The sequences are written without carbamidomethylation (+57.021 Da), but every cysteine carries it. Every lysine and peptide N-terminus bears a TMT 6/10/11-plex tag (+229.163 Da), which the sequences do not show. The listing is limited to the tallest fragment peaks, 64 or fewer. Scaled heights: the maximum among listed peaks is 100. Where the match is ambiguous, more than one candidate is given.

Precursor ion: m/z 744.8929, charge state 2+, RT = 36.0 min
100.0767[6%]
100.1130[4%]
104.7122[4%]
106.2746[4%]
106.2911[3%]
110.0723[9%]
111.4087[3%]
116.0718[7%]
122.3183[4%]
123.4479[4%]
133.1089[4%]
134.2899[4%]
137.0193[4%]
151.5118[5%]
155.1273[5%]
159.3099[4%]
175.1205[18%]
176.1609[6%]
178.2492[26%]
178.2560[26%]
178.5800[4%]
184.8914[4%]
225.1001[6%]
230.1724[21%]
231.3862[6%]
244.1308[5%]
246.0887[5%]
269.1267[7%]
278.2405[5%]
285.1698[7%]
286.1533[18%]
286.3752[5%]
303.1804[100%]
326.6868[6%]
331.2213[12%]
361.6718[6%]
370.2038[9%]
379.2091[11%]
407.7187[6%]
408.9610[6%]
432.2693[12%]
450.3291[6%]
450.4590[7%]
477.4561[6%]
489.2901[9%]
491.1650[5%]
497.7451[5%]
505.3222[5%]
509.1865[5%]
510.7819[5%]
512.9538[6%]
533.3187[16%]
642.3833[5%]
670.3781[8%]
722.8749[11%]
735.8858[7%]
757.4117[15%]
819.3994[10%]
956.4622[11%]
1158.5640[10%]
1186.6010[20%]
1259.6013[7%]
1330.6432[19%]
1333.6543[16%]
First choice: TTTHSVTNDQR (confidence 99%)
Modified residues: only the fixed ones
Elemental formula: C57[13C]4H102N19[15N]O23
Monoisotopic mass: 1487.7531 Da
Observed mass: 1487.771 Da
Termini: one end was not made by the enzyme
Order not shown by the fragments: V6-D9
Fragment assignments: y2 303.1804, cleaved tag 230.1724, b9 1186.6010, y2-NH3 286.1533, y1 175.1205, b3 533.3187, b5 757.4117, b2 432.2693, b1 331.2213, y8 956.4622, b5^2+ 379.2091, y7 819.3994, y10 1158.5640, b5-H2O^2+ 370.2038, H immonium 110.0723, b4 670.3781, parent-H2O^2+ 735.8858, y2-H2O 285.1698, HS internal 225.1001, a4 642.3833, a3 505.3222

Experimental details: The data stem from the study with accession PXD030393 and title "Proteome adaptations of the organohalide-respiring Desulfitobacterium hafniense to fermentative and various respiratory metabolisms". The material is from Desulfitobacterium hafniense DCB-2. The sample: strain: DCB-2; material: cells; extract: OFF-Gel peptide fraction; fraction: 09. Proteins were proteolysed with trypsin. The fragmentation method was HCD, and the measurements were made on Orbitrap Fusion Lumos.